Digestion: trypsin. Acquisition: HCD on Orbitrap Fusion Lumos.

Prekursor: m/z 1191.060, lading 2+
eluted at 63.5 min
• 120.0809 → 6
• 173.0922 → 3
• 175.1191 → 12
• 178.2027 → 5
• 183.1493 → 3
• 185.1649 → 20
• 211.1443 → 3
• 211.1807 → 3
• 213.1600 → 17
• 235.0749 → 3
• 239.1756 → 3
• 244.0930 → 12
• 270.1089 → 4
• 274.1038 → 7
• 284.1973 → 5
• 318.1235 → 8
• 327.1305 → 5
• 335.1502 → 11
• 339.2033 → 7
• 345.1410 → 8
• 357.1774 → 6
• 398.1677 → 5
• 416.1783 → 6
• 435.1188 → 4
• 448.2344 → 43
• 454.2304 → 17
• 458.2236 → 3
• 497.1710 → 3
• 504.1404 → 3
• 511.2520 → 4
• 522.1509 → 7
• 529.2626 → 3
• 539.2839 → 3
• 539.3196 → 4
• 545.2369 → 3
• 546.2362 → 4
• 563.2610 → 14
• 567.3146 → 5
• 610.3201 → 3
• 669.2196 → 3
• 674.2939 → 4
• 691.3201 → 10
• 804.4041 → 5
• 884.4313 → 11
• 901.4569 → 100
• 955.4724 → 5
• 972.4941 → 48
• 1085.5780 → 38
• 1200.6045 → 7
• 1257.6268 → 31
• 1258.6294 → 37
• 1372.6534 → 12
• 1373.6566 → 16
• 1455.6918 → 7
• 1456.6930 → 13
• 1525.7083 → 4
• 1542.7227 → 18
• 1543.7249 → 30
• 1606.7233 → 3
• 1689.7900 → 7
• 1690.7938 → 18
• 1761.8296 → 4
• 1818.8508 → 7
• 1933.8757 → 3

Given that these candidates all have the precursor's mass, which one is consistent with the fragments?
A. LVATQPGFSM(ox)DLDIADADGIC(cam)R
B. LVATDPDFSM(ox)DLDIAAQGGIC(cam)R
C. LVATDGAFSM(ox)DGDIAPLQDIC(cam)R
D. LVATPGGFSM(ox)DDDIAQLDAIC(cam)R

C - LVATDGAFSM(ox)DGDIAPLQDIC(cam)R. b and y ions matched: 9 for A, 6 for B, 18 for C and 7 for D.

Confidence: 99%
Assignments:
120.0809	F immonium
173.0922	internal-AT
175.1191	y1
183.1493	internal-PL-CO
185.1649	a2
211.1443	internal-PL
213.1600	b2
235.0749	internal-SM(ox)
244.0930	internal-QD
274.1038	internal-TDG
284.1973	b3
318.1235	y2-NH3
335.1502	y2
339.2033	internal-PLQ
345.1410	internal-ATDG
357.1774	internal-LQD
435.1188	internal-M(ox)DGD
448.2344	y3
454.2304	internal-PLQD
497.1710	internal-FSM(ox)D
539.2839	b6-H2O
546.2362	y4-NH3
563.2610	y4
567.3146	internal-PLQDI
610.3201	b7-H2O
674.2939	y5-NH3
691.3201	y5
804.4041	y6
884.4313	y7-NH3
901.4569	y7
955.4724	y8-NH3
972.4941	y8
1085.5780	y9
1200.6045	y10
1257.6268	y11
1258.6294	y11 M+1
1372.6534	y12
1373.6566	y12 M+1
1455.6918	y13-CH4SO
1456.6930	y13-CH4SO M+1
1542.7227	y14-CH4SO
1543.7249	y14-CH4SO M+1
1606.7233	y14
1689.7900	y15-CH4SO
1690.7938	b17
1818.8508	b18
1933.8757	b19